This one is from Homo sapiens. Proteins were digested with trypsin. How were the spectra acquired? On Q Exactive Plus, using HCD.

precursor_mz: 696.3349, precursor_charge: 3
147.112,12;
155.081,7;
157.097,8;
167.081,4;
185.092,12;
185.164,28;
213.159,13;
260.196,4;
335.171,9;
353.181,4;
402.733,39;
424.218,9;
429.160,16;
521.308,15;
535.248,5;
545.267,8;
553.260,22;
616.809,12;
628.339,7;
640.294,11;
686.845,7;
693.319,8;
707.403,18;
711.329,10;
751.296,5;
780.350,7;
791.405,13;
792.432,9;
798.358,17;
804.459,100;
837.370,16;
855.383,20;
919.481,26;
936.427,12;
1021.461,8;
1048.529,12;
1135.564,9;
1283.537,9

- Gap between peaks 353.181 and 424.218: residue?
  gap=71.037; residue=alanine (A); residue mass=71.037

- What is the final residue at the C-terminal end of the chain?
  It is lysine (K).

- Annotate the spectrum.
  147.112 (y1); 155.081 (b2); 157.097 (internal PS-28); 167.081 (internal PS-18); 185.092 (internal PS); 260.196 (y2); 335.171 (b4-18); 353.181 (b4); 402.733 (y7^2); 424.218 (b5); 429.160 (internal PSED); 521.308 (y4); 535.248 (b6-18); 545.267 (internal PSVNF); 553.260 (b6); 616.809 (y11^2); 640.294 (b7); 693.319 (b8-18); 707.403 (y6); 711.329 (b8); 780.350 (b9-18); 798.358 (b9); 804.459 (y7); 837.370 (b10-18); 855.383 (b10); 919.481 (y8); 1021.461 (b12-18); 1048.529 (y9); 1135.564 (y10); 1283.537 (b14)

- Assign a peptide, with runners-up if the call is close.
  PGPTAESASGPSEDPSVNFLK
Est. probability: 99%
Other possibilities: n/a